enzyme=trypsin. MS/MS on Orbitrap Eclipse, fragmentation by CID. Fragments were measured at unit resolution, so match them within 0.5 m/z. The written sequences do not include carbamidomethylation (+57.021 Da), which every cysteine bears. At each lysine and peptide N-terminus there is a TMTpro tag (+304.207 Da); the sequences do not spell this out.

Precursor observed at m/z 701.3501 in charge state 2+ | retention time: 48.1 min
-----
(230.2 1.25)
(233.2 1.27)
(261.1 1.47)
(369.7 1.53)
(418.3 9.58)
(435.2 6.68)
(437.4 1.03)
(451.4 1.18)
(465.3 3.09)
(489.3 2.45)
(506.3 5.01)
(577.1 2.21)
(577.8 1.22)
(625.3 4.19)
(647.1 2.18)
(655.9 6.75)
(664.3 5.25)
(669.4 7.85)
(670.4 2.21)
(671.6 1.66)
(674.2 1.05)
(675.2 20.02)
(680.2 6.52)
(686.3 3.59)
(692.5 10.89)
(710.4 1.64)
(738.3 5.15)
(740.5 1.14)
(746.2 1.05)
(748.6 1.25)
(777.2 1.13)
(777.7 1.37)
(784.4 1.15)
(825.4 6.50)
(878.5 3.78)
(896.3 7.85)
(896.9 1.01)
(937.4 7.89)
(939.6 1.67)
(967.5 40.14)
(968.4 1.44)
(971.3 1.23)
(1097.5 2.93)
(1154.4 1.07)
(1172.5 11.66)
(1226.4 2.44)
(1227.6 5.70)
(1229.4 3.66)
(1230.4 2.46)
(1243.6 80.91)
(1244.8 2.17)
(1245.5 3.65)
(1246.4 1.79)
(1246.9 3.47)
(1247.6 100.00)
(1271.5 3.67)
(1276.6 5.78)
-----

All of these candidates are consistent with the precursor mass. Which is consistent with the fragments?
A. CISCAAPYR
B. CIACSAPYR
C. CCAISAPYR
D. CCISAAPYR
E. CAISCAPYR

Best fit: D
b and y ion matches: 9 for A, 7 for B, 9 for C, 13 for D and 7 for E.

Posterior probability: 0.99
Matched peaks: 418.3 -> y3-NH3+; 435.2 -> y3+; 465.3 -> b1+; 489.3 -> y4-NH3+; 506.3 -> y4+; 625.3 -> b2+; 664.3 -> y6+; 692.5 -> p-H2O++; 738.3 -> b3+; 825.4 -> b4+; 878.5 -> b5-H2O+; 896.3 -> b5+; 937.4 -> y8+; 967.5 -> b6+; 968.4 -> b6+ isotope; 1227.6 -> b8+